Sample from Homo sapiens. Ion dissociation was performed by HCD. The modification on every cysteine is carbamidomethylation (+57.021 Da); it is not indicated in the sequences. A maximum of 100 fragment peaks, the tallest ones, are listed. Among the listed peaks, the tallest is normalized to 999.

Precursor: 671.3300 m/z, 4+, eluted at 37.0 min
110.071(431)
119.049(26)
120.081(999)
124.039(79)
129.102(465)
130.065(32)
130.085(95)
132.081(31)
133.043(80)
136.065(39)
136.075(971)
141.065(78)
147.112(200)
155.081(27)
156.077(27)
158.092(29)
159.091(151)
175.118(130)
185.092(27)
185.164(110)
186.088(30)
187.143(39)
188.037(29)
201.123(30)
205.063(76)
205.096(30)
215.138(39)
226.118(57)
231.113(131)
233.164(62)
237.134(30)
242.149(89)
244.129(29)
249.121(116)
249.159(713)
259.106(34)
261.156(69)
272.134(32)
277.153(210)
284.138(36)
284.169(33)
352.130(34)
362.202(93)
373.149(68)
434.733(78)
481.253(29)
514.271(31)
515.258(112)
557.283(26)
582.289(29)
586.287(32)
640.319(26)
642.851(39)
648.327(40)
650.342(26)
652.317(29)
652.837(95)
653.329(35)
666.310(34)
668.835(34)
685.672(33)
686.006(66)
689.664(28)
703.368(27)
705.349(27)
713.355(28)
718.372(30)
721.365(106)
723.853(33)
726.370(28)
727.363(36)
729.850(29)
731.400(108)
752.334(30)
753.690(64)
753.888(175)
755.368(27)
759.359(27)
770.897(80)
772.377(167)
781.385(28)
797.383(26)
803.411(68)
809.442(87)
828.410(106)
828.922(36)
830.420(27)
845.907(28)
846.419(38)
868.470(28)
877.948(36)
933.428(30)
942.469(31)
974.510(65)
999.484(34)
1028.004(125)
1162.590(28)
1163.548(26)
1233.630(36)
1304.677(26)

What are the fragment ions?
147.112: y1, 261.156: y2, 362.202: y3, 731.400: y7, 868.470: y8, 434.733: y8^2, 1162.590: y10, 1233.630: y11, 1304.677: y12, 652.837: y12^2, 721.365: y13^2, 770.897: y14^2, 514.271: y14^3, 828.410: y15^2, 877.948: y16^2, 942.469: y17^2, 999.484: y18^2, 1028.004: y19^2, 685.672: y19^3, 753.690: y21^3, 277.153: b2, 129.102: y1-H2O, 130.085: y1-NH3, 244.129: y2-NH3, 752.334: b14-NH3^2, 249.159: a2, 158.092: internal-GQ-CO, 186.088: internal-GQ, 187.143: internal-LT-CO, 205.063: internal-GM[+15.9949], 205.096: internal-FG, 215.138: internal-LT, 237.134: internal-VH, 352.130: internal-FGM[+15.9949], 110.071: imm H, 120.081: imm F, 136.075: imm Y, 686.006: y19^3 isotope

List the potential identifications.
YLFGM[+15.9949]GNEVDVHAAFFHGQALTNK
Confidence: very likely

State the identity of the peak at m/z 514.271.
At m/z 514.271: y14^3, corresponding to the last 14 residues (VHAAFFHGQALTNK), charge 3+.

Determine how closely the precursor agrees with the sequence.
By calculation the m/z is 671.3247, which means an error of +7.9 ppm.

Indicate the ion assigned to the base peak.
Assignment for m/z 120.081: imm F, i.e. the immonium ion of phenylalanine.